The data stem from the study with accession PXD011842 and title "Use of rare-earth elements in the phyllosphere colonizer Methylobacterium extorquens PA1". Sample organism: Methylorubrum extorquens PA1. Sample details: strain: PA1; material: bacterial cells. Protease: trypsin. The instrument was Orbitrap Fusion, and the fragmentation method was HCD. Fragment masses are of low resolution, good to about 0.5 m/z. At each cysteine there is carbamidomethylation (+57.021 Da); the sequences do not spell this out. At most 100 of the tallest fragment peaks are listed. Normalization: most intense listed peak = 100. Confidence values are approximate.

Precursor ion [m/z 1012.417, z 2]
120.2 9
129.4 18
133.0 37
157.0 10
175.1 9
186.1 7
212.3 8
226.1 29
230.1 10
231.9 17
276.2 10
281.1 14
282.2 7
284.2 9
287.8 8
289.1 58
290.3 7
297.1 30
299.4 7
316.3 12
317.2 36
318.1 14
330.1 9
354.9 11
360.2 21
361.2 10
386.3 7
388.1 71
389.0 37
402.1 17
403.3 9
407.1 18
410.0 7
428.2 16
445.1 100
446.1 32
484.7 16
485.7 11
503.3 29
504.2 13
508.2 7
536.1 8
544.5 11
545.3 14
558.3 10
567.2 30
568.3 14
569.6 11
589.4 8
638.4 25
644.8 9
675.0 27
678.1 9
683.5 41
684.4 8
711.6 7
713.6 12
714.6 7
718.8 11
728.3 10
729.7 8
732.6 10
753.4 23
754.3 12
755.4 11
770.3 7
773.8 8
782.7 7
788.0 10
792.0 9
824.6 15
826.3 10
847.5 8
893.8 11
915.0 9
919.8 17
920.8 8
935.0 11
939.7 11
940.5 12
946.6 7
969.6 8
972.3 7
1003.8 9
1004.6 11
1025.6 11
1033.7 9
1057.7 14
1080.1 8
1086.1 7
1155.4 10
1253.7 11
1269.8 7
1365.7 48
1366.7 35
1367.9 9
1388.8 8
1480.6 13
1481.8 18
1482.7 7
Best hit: (carb)-LCAGVDPNSQDADACMTR (prob. 90%)
Modifications: carbamylation on the N-terminus | Intensity explained: 40% | Source protein: 3',5'-cyclic-nucleotide phosphodiesterase (KEC54_04695, A0A1P8QJZ2) | Organism: Methylorubrum extorquens | Measured neutral mass: 2022.819 Da | Order not fixed by the main ion series: P7-A12
What each peak is: 157.0 (b1), 175.1 (y1), 276.2 (y2), 289.1 (a2), 317.2 (b2), 360.2 (a3), 388.1 (b3), 407.1 (y3), 445.1 (b4), 446.1 (b4 isotope), 567.2 (y4), 568.3 (y4 isotope), 638.4 (y5), 683.5 (y12(2+)), 728.3 (a7), 753.4 (y6), 754.3 (y6 isotope), 1365.7 (y12), 1366.7 (y12 isotope), 1480.6 (y13)